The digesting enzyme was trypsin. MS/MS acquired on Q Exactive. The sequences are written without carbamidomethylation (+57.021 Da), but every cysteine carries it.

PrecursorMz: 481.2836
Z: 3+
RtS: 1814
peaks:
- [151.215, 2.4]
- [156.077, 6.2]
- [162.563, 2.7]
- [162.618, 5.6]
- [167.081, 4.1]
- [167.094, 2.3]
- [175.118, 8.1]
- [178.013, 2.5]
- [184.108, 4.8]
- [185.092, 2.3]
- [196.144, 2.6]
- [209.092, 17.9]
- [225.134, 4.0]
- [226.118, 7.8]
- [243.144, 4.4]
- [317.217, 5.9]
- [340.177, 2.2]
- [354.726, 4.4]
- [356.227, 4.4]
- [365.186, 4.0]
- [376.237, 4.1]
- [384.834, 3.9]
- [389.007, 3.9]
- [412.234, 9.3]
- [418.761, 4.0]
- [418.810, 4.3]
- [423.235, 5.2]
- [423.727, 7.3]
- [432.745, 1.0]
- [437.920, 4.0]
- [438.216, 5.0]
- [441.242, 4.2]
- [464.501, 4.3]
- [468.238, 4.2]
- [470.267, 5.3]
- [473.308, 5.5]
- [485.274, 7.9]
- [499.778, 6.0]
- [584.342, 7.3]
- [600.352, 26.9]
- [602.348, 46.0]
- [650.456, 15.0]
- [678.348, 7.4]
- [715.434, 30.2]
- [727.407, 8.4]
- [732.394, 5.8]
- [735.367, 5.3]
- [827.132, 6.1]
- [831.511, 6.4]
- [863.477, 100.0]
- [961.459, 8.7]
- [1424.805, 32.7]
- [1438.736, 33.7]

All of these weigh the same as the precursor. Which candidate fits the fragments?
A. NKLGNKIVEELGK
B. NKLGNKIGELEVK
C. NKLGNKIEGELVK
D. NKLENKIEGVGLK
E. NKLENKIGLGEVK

The answer is D, NKLENKIEGVGLK.

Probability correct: 99%
Assignments: 225.134: b2-H2O; 226.118: b2-NH3; 243.144: b2; 317.217: y3; 356.227: b3; 412.234: b7-NH3++; 468.238: b4-NH3; 473.308: y5; 485.274: b4; 584.342: y6-H2O; 600.352: y11++; 602.348: y6; 715.434: y7; 727.407: b6